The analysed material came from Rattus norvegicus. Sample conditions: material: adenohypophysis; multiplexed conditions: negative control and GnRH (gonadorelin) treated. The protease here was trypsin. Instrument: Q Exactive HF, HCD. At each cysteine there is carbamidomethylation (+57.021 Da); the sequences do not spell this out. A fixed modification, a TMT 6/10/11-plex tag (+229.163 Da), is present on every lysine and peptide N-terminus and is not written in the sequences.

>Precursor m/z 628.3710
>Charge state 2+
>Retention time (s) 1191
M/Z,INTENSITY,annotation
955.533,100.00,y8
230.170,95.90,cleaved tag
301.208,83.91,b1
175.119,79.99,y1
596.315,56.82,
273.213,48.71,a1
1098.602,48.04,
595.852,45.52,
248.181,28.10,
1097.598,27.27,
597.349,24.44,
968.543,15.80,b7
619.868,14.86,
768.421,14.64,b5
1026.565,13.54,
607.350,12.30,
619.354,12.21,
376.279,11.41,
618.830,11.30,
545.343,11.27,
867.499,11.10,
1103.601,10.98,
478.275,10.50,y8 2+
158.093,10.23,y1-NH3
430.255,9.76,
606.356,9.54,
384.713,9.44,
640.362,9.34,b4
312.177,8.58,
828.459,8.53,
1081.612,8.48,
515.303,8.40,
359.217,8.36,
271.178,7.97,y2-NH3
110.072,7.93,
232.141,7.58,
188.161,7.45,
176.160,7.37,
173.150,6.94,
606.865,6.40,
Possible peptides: {"APQNQVTLR": 0.99}
Mods: only the fixed ones
Molecular formula: C51[13C]4H95N16[15N]O16
Monoisotopic mass: 1254.7247 Da
Precursor mass error: +2.2 ppm
Explained intensity: 51%
Bonds covered: 5 of 8
Source protein: Laminin subunit alpha 3 (Lama3, A0A1B0GWM3)
Position in protein: 1109-1117
Organism: Rattus norvegicus